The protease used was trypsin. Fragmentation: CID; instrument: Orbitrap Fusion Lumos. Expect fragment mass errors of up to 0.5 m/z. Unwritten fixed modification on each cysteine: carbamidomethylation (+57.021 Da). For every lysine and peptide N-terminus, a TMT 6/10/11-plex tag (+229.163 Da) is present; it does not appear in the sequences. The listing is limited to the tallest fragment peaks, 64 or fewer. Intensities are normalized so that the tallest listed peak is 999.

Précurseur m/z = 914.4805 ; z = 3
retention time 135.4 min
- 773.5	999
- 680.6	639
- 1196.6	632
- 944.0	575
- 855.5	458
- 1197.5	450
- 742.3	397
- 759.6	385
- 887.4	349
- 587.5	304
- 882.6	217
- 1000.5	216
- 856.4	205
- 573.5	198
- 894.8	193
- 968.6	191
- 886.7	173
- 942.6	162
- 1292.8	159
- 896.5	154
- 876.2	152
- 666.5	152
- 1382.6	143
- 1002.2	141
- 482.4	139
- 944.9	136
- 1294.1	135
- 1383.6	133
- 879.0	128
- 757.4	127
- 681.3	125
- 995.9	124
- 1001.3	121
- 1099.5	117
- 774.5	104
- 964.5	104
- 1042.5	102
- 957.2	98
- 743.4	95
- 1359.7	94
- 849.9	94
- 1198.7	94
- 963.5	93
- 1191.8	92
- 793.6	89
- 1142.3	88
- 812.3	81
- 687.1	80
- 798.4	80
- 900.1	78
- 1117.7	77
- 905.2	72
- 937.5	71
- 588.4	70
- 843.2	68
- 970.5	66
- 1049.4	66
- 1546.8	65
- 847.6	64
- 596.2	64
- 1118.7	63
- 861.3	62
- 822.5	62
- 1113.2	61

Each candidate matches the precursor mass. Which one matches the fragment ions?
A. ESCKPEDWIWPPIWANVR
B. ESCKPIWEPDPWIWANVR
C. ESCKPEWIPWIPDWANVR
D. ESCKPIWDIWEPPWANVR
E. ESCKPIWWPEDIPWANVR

E = ESCKPIWWPEDIPWANVR. Matches (b and y ions) = 7 for A, 11 for B, 9 for C, 13 for D and 18 for E.

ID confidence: near certain
Assignments: 482.4 [b4++], 587.5 [b6++], 680.6 [b7++], 742.3 [y6+], 743.4 [y6+ M+1], 773.5 [b8++], 855.5 [y7+], 856.4 [y7+ M+1], 886.7 [b10++], 944.0 [b11++], 963.5 [b4+], 970.5 [y8+], 1000.5 [b12++], 1042.5 [b5-H2O+], 1049.4 [b13++], 1099.5 [y9+], 1142.3 [b14++], 1196.6 [y10+], 1197.5 [y10+ M+1], 1359.7 [b7+], 1382.6 [y11+], 1383.6 [y11+ M+1]